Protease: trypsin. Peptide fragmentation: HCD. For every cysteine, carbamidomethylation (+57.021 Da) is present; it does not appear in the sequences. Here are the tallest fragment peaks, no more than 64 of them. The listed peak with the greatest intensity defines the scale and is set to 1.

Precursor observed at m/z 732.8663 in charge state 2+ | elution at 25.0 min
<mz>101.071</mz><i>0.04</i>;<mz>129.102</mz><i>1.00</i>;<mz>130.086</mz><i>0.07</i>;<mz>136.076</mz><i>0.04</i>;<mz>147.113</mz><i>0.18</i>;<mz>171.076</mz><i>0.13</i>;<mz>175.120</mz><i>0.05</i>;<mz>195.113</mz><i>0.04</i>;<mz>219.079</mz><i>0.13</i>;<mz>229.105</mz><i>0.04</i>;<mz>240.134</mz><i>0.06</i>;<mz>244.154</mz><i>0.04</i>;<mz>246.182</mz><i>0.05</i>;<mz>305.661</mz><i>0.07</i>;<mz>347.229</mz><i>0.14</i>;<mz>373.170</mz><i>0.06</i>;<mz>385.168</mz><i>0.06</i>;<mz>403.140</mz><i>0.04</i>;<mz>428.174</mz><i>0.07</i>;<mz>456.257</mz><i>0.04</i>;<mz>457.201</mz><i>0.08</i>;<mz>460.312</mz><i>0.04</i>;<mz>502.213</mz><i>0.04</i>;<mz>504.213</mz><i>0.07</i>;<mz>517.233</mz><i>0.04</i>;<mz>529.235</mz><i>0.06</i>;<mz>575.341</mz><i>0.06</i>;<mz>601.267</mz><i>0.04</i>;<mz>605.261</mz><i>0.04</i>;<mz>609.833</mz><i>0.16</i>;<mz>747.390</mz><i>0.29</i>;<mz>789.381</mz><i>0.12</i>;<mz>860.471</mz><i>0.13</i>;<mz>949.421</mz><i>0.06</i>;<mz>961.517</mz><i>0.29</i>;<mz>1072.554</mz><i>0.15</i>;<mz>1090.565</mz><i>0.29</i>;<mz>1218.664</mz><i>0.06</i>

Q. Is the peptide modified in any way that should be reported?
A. No, nothing to report.

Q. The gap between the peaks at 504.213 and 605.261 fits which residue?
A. With a residue mass of 101.048, threonine (T) matches the gap of 101.048.

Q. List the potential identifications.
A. DMKETLGDDITVK (prob. 99%)

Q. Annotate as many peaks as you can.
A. y1-18 129.102, y1-17 130.086, y1 147.113, a2 219.079, y2 246.182, y3 347.229, y4 460.312, b4 504.213, y5 575.341, b5 605.261, y11^2 609.833, y7 747.390, y8 860.471, y9 961.517, y10-18 1072.554, y10 1090.565, y11 1218.664

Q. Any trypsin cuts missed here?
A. 1, located after K3.

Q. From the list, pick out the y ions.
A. y1, y2, y3, y4, y5, y7, y8, y9, y10 and y11.